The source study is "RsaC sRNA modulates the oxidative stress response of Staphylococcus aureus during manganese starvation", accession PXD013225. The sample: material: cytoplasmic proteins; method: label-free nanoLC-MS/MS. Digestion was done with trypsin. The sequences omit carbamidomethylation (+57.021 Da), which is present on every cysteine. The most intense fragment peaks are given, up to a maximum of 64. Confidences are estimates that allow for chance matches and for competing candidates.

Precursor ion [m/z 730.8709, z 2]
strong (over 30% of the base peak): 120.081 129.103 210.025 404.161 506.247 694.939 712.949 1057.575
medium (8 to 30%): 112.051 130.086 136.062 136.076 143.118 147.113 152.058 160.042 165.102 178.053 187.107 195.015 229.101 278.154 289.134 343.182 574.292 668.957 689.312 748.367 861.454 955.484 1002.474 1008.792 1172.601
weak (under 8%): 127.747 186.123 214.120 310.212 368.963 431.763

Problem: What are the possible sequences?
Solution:
1. KCDPVILEPMMK - high

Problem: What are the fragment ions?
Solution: y1-H2O (129.103), y1-NH3 (130.086), y1 (147.113), y2 (278.154), b2 (289.134), internal PVI (310.212), b3 (404.161), y4 (506.247), y6 (748.367), y7 (861.454), b8 (955.484), y9 (1057.575), y10 (1172.601)

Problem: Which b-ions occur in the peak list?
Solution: b2, b3 and b8.

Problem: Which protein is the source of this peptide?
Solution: Elongation factor G (fusA, P68790), residues 595 to 606; it is shared, with other genes numbering 1.

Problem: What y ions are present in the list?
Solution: y1, y2, y4, y6, y7, y9 and y10.

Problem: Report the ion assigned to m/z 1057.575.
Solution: m/z 1057.575 represents y9, namely the last 9 residues (PVILEPMMK), charge 1+.